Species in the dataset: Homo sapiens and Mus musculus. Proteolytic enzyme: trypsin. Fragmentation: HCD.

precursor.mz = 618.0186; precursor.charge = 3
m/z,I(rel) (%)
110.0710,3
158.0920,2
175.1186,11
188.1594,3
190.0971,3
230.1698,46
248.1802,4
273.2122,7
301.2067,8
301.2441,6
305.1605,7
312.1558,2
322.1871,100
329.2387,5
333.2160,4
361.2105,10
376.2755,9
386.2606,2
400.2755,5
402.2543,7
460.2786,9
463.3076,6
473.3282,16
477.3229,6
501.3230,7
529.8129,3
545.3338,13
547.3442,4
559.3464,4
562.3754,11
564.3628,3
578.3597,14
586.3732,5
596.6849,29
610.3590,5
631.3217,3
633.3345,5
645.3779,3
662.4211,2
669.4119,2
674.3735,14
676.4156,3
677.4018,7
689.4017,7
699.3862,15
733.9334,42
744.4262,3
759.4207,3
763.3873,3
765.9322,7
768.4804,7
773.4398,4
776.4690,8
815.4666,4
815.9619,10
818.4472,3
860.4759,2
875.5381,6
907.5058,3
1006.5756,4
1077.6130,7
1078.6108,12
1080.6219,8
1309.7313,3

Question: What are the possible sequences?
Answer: [TMT6plex]-ATVM[Oxidation]DVK[TMT6plex]PVDFR
Probability correct: 0.99

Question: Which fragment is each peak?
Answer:
- y2, 322.1871
- intact tag, 230.1698
- precursor-CH4SO³⁺, 596.6849
- a3, 473.3282
- b5-CH4SO, 699.3862
- y7²⁺, 545.3338
- y1, 175.1186
- b1, 301.2067
- b3, 501.3230
- a1, 273.2122
- b2, 402.2543
- y2-NH3, 305.1605
- b10²⁺, 765.9322
- y5, 633.3345
- b7²⁺, 610.3590
- b5, 763.3873
- DVK[TMT6plex]P internal, 669.4119
- PVD internal, 312.1558
- y1-NH3, 158.0920

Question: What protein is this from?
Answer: Replication protein A 70 kDa DNA-binding subunit (Rpa1, Q8VEE4, Mus musculus), residues 598 to 609.

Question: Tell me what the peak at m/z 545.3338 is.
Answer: m/z 545.3338 = y7²⁺; the last 7 residues (VKPVDFR), charge 2+.

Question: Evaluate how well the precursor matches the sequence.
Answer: theoretical_mz=618.0183; error=+0.5 ppm.